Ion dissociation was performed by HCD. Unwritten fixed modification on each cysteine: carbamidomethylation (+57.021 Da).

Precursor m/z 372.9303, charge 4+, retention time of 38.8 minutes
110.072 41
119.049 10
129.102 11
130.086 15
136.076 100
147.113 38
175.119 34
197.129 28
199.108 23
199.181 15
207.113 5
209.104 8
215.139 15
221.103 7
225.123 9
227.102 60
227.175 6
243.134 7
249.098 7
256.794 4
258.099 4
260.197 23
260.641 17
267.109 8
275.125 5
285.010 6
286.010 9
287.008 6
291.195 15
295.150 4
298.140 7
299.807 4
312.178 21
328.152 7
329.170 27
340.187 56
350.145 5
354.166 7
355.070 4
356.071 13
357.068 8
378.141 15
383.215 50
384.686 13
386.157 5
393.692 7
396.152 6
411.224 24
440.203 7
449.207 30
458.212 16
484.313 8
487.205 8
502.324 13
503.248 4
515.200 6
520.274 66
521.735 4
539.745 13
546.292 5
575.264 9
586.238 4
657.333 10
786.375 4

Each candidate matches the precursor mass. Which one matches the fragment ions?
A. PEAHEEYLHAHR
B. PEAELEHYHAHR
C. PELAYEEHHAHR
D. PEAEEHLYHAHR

C; PELAYEEHHAHR.

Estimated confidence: near certain
Explained peaks: immonium H 110.072, immonium Y 136.076, y1 175.119, a2 199.108, int(HA) 209.104, int(EL-CO) 215.139, int(EL-H2O) 225.123, b2 227.102, int(EL) 243.134, int(EH-H2O) 249.098, y4++ 260.641, int(EH) 267.109, int(HH) 275.125, y2-NH3 295.150, y2 312.178, y5++ 329.170, b3 340.187, int(EEH-H2O) 378.141, y3 383.215, y6-H2O++ 384.686, y6++ 393.692, int(EEH) 396.152, b4 411.224, y7-H2O++ 449.207, y7++ 458.212, y4-NH3 503.248, y4 520.274, y8++ 539.745, y9++ 575.264, y5 657.333, y6 786.375